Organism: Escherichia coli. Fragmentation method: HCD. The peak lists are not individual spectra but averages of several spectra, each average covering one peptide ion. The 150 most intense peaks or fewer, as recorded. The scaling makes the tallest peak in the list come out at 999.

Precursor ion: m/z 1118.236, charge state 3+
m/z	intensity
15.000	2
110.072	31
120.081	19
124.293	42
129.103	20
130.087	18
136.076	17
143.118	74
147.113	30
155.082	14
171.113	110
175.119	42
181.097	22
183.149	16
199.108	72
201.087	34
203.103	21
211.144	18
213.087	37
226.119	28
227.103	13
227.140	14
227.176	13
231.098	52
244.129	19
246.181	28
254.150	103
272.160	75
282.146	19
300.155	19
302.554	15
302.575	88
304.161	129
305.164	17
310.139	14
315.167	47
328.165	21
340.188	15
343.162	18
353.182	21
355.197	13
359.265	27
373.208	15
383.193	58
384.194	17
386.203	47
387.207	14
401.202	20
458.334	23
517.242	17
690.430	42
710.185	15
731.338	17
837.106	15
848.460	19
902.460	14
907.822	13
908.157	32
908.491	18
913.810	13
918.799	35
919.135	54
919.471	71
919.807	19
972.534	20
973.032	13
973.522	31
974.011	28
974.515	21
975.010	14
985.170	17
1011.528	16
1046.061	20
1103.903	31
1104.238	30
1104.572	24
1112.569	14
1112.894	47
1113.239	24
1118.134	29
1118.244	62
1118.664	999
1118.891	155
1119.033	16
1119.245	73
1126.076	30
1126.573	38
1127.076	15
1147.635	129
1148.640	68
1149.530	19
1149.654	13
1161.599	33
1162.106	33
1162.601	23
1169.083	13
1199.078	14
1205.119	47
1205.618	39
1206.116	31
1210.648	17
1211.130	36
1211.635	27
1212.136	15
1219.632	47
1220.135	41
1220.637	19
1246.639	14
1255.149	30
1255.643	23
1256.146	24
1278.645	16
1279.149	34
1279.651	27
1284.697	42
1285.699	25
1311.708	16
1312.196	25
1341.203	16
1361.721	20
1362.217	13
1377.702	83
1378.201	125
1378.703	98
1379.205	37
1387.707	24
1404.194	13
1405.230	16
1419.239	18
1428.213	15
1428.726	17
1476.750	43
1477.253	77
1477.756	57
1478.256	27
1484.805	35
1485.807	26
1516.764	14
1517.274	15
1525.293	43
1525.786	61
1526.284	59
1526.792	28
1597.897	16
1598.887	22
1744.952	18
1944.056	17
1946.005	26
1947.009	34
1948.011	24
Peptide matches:
- [Carbamidomethyl]-ITEPTPTFS[Carbamidomethyl]ACFGAAFLSLHPTQYAEVLVK (0.99)
Formula: C155H234N36O45S; Intensity explained: 36%; Bond coverage: 18 of 29; Stretches of unproven order: P6-T7, S9-C11, G13-A15, S18-L19, P21-E26
Matched peaks: y1 = 147.11 | y2 = 246.18 | y3 = 359.27 | y4 = 458.33 | y10 = 1147.64 | y11 = 1284.70 | y13 = 1484.81 | y14 = 1597.90 | y15 = 1744.95 | y18 = 1944.06 | y18^2+ = 972.53 | y19^2+ = 1046.06 | y22^2+ = 1205.12 | y23^2+ = 1278.65 | y25^2+ = 1377.70 | y26^2+ = 1428.21 | y27^2+ = 1476.75 | b1 = 171.11 | b2 = 272.16 | b3 = 401.20 | y1-18 = 129.10 | y1-17 = 130.09 | b2-18 = 254.15 | b3-18 = 383.19 | a1 = 143.12 | a3 = 373.21 | parent-17^3+ = 1112.57 | parent^3+ = 1118.24 | int TPT-18 = 282.15 | int TPT = 300.16 | imm. H = 110.07 | imm. F = 120.08 | imm. Y = 136.08 | b3-18 isotope = 384.19 | y18^2+ isotope = 973.03 | parent-17^3+ isotope = 1112.89 | parent-17^3+ 2nd isotope = 1113.24 | y10 isotope = 1148.64 | y10 2nd isotope = 1149.65 | y22^2+ isotope = 1205.62 | y22^2+ 2nd isotope = 1206.12 | y23^2+ isotope = 1279.15 | y23^2+ 2nd isotope = 1279.65 | y11 isotope = 1285.70 | y25^2+ isotope = 1378.20 | y25^2+ 2nd isotope = 1378.70 | y25^2+ 3rd isotope = 1379.21 | y26^2+ isotope = 1428.73 | y27^2+ isotope = 1477.25 | y27^2+ 2nd isotope = 1477.76 | y27^2+ 3rd isotope = 1478.26 | y13 isotope = 1485.81 | y14 isotope = 1598.89